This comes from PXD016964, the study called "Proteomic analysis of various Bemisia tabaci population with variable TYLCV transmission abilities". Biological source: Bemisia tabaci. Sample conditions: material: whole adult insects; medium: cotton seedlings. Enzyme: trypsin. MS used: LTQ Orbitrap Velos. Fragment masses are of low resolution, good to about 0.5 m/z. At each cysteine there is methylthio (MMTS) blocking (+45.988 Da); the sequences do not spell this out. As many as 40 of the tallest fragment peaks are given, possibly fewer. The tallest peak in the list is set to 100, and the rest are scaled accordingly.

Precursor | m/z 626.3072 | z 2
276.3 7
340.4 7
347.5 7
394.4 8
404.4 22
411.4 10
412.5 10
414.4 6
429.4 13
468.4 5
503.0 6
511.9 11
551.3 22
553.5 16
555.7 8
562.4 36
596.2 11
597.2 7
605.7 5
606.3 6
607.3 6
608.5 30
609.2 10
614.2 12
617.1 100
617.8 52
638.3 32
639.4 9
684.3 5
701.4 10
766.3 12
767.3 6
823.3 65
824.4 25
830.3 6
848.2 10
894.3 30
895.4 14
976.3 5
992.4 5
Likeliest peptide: GATQAGQSFGATR
Estimated confidence: 0.99
Chemical formula: C51H82N18O19
Error: -0.4 ppm
Cleavages seen: 9 of 12
Species: Bemisia tabaci
Precursor neutral mass: 1250.600 Da
Residues whose order the peaks leave open: G1-A2, G10-A11, T12-R13
Annotation:
  276.3 y2
  404.4 y4
  551.3 y5
  638.3 y6
  766.3 y7
  823.3 y8
  894.3 y9
  511.9 y10 2+
  562.4 y11 2+
  429.4 b5
  614.2 b7
  701.4 b8
  848.2 b9
  976.3 b11
  553.5 y11-H2O 2+
  468.4 b6-H2O
  596.2 b7-H2O
  684.3 b8-NH3
  830.3 b9-H2O
  617.1 precursor-H2O 2+
  639.4 y6 M+1
  767.3 y7 M+1
  824.4 y8 M+1
  895.4 y9 M+1